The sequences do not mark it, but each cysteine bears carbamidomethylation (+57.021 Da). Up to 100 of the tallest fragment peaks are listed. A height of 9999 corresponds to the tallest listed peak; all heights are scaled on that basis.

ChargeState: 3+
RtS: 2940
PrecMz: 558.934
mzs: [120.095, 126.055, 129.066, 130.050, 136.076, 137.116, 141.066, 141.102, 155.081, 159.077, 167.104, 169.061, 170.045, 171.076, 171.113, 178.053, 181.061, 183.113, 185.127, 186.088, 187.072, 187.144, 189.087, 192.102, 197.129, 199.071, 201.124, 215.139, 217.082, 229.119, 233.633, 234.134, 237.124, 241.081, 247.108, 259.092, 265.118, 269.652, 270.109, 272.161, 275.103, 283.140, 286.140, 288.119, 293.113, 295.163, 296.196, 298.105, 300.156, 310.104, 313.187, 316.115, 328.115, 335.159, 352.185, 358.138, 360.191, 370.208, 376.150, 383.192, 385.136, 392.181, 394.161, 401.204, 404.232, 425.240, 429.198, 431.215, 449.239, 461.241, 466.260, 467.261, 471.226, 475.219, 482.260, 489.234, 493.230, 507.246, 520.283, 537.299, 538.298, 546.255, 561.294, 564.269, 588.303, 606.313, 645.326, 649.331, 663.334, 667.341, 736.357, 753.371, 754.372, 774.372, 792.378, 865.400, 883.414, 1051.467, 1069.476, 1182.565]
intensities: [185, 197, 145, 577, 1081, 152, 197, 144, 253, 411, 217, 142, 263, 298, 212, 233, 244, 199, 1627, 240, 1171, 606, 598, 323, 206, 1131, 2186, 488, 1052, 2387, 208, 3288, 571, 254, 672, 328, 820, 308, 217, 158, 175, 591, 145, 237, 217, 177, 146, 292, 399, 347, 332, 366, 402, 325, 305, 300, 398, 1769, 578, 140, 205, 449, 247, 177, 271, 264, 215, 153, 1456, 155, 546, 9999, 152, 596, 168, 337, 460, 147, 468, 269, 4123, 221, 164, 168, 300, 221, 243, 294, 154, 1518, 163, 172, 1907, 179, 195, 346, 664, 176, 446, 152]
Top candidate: VEYTLGEESEAPGQR(+10) (prob. 0.99)
Modified residues: a heavy SILAC label on R15 | Theoretical neutral mass: 1673.7772 Da | Share of listed intensity explained: 81% | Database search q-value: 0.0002 | Species: Homo sapiens | Order taken from the database: V1-E2
Fragment assignments:
y1	185.127
y2	313.187
y3	370.208
y4	467.261
y4^2	234.134
y5	538.298
y5^2	269.652
y6	667.341
y7	754.372
y8	883.414
y10	1069.476
y11	1182.565
b2	229.119
b3	392.181
b4	493.230
b5	606.313
b6	663.334
b7	792.378
y6-H2O	649.331
y7-H2O	736.357
y8-H2O	865.400
y10-H2O	1051.467
b4-H2O	475.219
b5-H2O	588.303
b6-H2O	645.326
b7-H2O	774.372
a2	201.124
int PG	155.081
int GE-CO	159.077
int GE-H2O	169.061
int LG	171.113
int GQ	186.088
int GE	187.072
int TL-CO	187.144
int ES-CO	189.087
int TL-H2O	197.129
int ES-H2O	199.071
int TL	215.139
int ES	217.082
int YT-CO	237.124
int EE-H2O	241.081
int YT-H2O	247.108
int EE	259.092
int YT	265.118
int SEA-H2O	270.109
int TLG	272.161
int EY-H2O	275.103
int PGQ	283.140
int SEA	288.119
int EY	293.113
int GEE-H2O	298.105
int LGE	300.156
int GEE	316.115
int EYT-H2O	376.150
int EYT	394.161
int TLGE	401.204
int LGEE	429.198
int EYTL	507.246
imm Y	136.076

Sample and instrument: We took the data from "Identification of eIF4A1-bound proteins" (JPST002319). organism=Homo sapiens. Recorded for this sample: strain: HEK293; material: cells; extract: streptavidin pulldown; silac mix: light naive cells vs heavy SBP-tagged eIF4A1-expressing cells. The protease here was trypsin. The mass spectrometer was Q Exactive.